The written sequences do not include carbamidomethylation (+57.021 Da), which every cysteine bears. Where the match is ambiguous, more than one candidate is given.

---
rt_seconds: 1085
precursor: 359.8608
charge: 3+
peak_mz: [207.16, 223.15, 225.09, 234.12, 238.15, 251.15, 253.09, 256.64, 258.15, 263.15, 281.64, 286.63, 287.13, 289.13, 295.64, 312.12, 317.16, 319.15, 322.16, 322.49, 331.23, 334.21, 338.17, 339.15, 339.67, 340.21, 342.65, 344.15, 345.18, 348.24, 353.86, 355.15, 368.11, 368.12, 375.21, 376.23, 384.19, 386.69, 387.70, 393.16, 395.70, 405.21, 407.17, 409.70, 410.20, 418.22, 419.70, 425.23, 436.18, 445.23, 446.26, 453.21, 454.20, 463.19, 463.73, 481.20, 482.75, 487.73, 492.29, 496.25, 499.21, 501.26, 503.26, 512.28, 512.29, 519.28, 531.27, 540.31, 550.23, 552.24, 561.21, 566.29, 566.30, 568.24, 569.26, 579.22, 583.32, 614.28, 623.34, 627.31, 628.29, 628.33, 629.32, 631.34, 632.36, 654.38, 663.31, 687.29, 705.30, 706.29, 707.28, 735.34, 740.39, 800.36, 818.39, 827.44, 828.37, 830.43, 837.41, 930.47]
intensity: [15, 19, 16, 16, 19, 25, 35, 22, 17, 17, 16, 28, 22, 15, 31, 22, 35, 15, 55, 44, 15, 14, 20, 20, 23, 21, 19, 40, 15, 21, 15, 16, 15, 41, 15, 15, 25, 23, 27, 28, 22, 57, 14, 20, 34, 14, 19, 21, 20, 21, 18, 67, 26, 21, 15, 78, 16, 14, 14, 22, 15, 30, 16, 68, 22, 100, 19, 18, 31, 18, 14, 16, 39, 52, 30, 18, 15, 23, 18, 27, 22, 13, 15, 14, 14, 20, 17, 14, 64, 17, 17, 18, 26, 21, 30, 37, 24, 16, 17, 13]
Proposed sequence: LHSIDHDIK
ID confidence: strong
Alternatives: nothing close
Molecular formula: C47H76N14O15
Error: -0.8 ppm
Bond coverage: 6 of 8
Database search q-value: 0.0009
From protein: Geranylfarnesyl diphosphate synthase (NEF87_003780, A0ABY6HVQ8)
Residues: 256-264
Taxon: Candidatus Lokiarchaeum
Order taken from the database: H6-D7, I8-K9
Annotated peaks: 251.15 b_2 | 353.86 parent-18^3 | 405.21 y_7-18^2 | 409.70 b_7^2 | 482.75 y_8^2 | 512.28 y_4 | 566.30 b_5 | 627.31 y_5 | 740.39 y_6 | 800.36 b_7-18 | 818.39 b_7 | 827.44 y_7

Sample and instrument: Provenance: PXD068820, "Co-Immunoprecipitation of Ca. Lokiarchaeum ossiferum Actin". This sample is of Candidatus Lokiarchaeum ossiferum origin. Mild formaldehyde crosslinking, detergent lysis, anti-Lokiactin or IgG magnetic-bead IP; on-bead LysC/trypsin digestion, C18 StageTips; nanoLC (Aurora C18, 60 min gradient) on timsTOF HT in DDA-PASEF mode; FragPipe label-free quantification. Experimental condition: material: formaldehyde-crosslinked cell lysate; treatment: IgG beads (control); extract: immunoprecipitation, on-bead digest. The protein sample was treated with trypsin for digestion. Analysis was carried out on timsTOF HT.